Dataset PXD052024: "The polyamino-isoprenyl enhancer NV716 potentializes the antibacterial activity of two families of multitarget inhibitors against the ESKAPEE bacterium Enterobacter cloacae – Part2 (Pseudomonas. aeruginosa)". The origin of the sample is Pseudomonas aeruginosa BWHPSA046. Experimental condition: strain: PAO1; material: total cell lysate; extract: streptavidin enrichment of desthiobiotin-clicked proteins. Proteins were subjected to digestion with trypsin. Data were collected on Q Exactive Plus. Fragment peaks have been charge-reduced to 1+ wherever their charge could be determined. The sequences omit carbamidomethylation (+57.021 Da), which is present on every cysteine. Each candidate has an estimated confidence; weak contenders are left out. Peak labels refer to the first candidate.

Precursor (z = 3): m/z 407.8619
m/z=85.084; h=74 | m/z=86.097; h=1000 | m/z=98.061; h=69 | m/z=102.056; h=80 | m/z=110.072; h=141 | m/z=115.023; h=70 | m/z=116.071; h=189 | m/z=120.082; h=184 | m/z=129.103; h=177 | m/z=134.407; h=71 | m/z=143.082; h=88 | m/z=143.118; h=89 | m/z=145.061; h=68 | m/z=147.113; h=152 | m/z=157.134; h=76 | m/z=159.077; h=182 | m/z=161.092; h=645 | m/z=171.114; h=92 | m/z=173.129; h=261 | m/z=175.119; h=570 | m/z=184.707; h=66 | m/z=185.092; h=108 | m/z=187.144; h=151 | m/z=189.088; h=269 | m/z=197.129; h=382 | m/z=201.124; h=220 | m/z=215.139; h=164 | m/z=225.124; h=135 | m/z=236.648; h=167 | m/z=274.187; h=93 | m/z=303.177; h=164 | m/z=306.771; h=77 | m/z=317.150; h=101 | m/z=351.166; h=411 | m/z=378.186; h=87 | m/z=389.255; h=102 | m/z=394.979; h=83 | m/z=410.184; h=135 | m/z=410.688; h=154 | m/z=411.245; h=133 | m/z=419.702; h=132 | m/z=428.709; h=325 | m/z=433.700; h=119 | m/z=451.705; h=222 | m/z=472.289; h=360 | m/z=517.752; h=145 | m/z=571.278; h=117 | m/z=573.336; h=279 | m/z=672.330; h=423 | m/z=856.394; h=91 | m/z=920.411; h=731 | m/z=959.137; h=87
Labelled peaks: 175.119: y1, 274.187: y2, 411.245: y3, 571.278: y4, 672.330: y5, 410.184: y6^2, 920.411: y7, 189.088: b2, 378.186: y6-CH4SO^2, 451.705: y7-H2O^2, 161.092: a2, 173.129: SL-CO internal, 187.144: LT-CO internal, 197.129: LT-H2O internal, 201.124: SL internal, 215.139: LT internal, 86.097: immonium L/I, 110.072: immonium H
Leading candidate: TSLTM(ox)TCHVR - 0.99
Elemental formula: C48H84N16O17S2
Monoisotopic mass: 1220.5642 Da
Precursor mass error: -0.3 ppm
Intensity explained: 55%
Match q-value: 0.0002
Precursor neutral mass: 1220.564 Da
Residues whose order the peaks leave open: T1-S2